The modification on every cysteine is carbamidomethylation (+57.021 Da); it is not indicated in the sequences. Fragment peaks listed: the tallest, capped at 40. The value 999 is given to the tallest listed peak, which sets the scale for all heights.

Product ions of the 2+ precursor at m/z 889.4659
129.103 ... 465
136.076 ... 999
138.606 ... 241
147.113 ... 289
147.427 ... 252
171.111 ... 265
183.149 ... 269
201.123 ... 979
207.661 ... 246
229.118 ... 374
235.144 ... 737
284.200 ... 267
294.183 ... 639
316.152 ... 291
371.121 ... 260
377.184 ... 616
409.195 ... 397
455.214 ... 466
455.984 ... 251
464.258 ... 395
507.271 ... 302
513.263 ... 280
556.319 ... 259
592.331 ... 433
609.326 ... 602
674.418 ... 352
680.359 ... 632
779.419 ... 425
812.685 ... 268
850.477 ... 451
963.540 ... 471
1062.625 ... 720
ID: DLSEDGVVLAVATVDFK (prob. 0.99)
Modifications: none
Monoisotopic mass: 1776.9145 Da
Mass error: +1.5 ppm
Intensity explained: 46%
Bonds covered: 10 of 16
From protein: Ribonuclease J (rnj, A0A0H2UN05)
Neutral mass: 1776.917 Da
Peak labels: y1-H2O at 129.10, y1 at 147.11, a2 at 201.12, b2 at 229.12, y2 at 294.18, b3 at 316.15, y5 at 609.33, y6 at 680.36, y7 at 779.42, y8 at 850.48, y9 at 963.54, y10 at 1062.63

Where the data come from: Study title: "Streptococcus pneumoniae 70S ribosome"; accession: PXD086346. Sample from Streptococcus pneumoniae TIGR4. Sample conditions: strain: TIGR4; material: purified 70S ribosome; extract: in-gel trypsin digest, three gel slices. Proteolytic enzyme: trypsin. What were the spectra measured on? Q Exactive HF.